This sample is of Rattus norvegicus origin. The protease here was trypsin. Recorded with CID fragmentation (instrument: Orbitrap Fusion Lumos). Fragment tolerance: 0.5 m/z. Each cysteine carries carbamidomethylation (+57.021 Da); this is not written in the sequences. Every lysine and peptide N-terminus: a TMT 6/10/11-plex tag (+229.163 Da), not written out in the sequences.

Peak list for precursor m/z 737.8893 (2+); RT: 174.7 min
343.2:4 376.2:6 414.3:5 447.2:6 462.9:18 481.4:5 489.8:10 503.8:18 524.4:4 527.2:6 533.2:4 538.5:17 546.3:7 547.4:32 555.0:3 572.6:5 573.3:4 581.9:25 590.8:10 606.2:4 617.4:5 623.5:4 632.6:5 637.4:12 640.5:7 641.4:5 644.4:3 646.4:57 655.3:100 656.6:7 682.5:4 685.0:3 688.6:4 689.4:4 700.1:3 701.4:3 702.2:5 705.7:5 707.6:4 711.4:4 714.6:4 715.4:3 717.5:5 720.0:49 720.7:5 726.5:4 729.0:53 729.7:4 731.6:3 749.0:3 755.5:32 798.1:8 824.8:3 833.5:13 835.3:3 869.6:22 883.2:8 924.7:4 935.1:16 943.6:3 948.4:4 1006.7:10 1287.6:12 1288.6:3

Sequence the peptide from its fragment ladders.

The neutral mass calculated from the precursor m/z 737.8893 and charge 2+ is 1473.764 Da.

y series, C-terminal residue first, counted from water plus a proton (19.018):
y? 606.2: +587.2 = an unresolved gap
y? 720.0: +113.8 = N
y? 835.3: +115.3 = D
y? 948.4: +113.1 = L/I
Spacing between the final y ion and MH+: 526.4 = a gap (could be C(+57.02) + H, after taking off the terminal +229.16, in either order)

With a proton (1.007) as the starting point, the b ladder from the N-terminus reads:
b1 343.2: +342.2 = L/I with the terminal +229.16
b2 414.3: +71.1 = A
b4 640.5: +226.2 = a gap (could be E + P, or L/I + L/I, in either order)
b5 755.5: +115.0 = D
b6 869.6: +114.1 = N
b7 1006.7: +137.1 = H
What remains between the final b ion and the whole peptide (MH+, less water)? 450.1 = an unresolved gap

b 414.3 plus y 948.4 differs from the neutral mass plus two protons by 113.1 = L/I

Result: LALLDNH[gap 450.1], incomplete where a mass is shown. Mass does not tell L from I, so L stands for either.

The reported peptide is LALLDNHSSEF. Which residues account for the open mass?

450.1: SSEF, 450.175 by calculation
Whole peptide: calculated 1473.767 Da, measured 1473.764.

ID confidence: 99%
Ions assigned:
  343.2 b1
  414.3 b2
  503.8 b7++
  538.5 b8-H2O++
  547.4 b8++
  581.9 b9-H2O++
  590.8 b9++
  606.2 y5
  640.5 b4
  655.3 b10++
  702.2 y6-H2O
  720.0 y6
  729.0 p-H2O++
  755.5 b5
  835.3 y7
  869.6 b6
  948.4 y8
  1006.7 b7